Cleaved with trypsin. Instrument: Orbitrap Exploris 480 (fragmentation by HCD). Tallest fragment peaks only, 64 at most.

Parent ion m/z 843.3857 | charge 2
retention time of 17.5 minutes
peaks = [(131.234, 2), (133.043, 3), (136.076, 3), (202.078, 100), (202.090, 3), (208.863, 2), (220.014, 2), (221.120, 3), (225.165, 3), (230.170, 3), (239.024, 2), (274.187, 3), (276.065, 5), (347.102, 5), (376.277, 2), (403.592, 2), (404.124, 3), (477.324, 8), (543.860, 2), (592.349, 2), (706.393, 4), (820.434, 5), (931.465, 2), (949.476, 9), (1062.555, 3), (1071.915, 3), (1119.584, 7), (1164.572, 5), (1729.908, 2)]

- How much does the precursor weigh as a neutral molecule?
  1684.757 Da, found by subtracting 1.00728 from the m/z and multiplying the difference by 2.

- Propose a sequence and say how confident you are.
  C(+57.02)DAGYGIENNDTK(+229.16)
Est. probability: 0.99

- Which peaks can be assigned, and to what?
  376.277 → y1
477.324 → y2
592.349 → y3
706.393 → y4
820.434 → y5
949.476 → y6
1062.555 → y7
1119.584 → y8
276.065 → b2
347.102 → b3
404.124 → b4
931.465 → y6-H2O
133.043 → a1
136.076 → imm Y
230.170 → tag ion